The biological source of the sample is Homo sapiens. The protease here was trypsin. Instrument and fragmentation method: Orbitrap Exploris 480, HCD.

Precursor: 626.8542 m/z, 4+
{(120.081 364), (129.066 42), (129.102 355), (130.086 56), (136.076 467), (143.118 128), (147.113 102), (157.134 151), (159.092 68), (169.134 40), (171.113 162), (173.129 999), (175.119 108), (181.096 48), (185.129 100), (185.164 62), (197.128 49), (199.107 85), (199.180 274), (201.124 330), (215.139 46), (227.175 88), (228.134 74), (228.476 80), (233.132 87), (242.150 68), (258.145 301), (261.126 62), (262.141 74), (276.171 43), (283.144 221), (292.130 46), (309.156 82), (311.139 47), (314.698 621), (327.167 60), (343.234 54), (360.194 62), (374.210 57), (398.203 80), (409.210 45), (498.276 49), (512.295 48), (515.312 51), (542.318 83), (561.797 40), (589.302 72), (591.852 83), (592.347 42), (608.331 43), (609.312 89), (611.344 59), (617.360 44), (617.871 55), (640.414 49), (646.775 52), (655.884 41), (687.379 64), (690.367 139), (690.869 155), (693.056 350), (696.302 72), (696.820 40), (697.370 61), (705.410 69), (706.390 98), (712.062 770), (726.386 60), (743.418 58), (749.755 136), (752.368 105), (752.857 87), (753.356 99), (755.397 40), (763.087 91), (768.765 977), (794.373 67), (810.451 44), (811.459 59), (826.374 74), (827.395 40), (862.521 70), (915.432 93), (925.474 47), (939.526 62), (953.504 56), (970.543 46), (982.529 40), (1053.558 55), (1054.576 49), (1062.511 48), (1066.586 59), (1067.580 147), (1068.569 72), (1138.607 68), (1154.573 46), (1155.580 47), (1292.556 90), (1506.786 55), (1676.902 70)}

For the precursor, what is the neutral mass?
It is 2503.388 Da, since (m/z − 1.00728) × 4 gives that value.

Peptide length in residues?
Residue count: 23.

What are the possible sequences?
SLGLGPGERVEVQVLNIDIPRSR
Estimated confidence: confident
Alternative assignments: none close

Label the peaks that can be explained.
143.12 is internal LG-CO, 171.11 is internal LG, 173.13 is a2, 175.12 is y1, 201.12 is b2, 228.13 is internal VQ, 258.15 is b3, 314.70 is y5^2+, 498.28 is y4-NH3, 542.32 is y9^2+, 591.85 is y10^2+, 655.88 is y11^2+, 693.06 is y18^3+, 705.41 is y12^2+, 712.06 is y19^3+, 726.39 is y6-NH3, 743.42 is y6, 749.76 is y20^3+, 768.77 is y21^3+, 970.54 is y8, 1067.58 is y19^2+
Probably co-isolated: LIM[Oxidation]LVDDFYYGRDGGK (3+), giving 147.11 is y1, 227.18 is b2, 374.21 is b3, 589.30 is y6, 752.37 is y7, 915.43 is y8, 1292.56 is y11